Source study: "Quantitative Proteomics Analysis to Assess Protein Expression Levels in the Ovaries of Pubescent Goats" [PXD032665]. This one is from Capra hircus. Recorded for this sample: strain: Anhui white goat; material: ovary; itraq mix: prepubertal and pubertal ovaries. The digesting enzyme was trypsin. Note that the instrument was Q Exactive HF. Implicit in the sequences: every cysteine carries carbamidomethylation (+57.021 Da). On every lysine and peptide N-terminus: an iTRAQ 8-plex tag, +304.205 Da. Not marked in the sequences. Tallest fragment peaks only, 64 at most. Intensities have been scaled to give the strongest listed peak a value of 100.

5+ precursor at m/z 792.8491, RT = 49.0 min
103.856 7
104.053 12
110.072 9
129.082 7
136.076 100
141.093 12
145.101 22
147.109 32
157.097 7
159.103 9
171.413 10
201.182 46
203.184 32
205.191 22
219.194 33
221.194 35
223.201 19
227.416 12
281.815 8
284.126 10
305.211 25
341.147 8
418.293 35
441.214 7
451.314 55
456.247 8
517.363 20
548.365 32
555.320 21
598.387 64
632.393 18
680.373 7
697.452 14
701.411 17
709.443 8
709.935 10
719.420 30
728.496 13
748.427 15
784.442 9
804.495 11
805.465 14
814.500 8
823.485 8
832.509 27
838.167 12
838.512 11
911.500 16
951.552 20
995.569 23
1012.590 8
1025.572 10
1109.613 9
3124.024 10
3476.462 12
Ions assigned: 104.053 = imm M, 136.076 = imm Y, 305.211 = cleaved tag, 341.147 = internal-PEN, 418.293 = b1, 451.314 = y1, 517.363 = b2, 555.320 = y7²⁺, 598.387 = y2, 632.393 = b3, 697.452 = y3, 701.411 = b4-H2O, 719.420 = b4, 728.496 = internal-PVKV, 814.500 = b5-H2O, 832.509 = b5, 995.569 = b6, 1012.590 = y6, 1109.613 = y7
Rank 1: LVN(deam)SLYPDGSKPVKVPENPPSMVFK
Est. probability: 90%
Elemental formula: C154[13C]28H295N41[15N]4O49S
Calculated monoisotopic mass: 3959.2517 Da
Share of listed intensity explained: 48%
Cleavages seen: 11 of 24
Precursor neutral mass: 3959.209 Da
Order taken from the database: P7-N18, P20-M22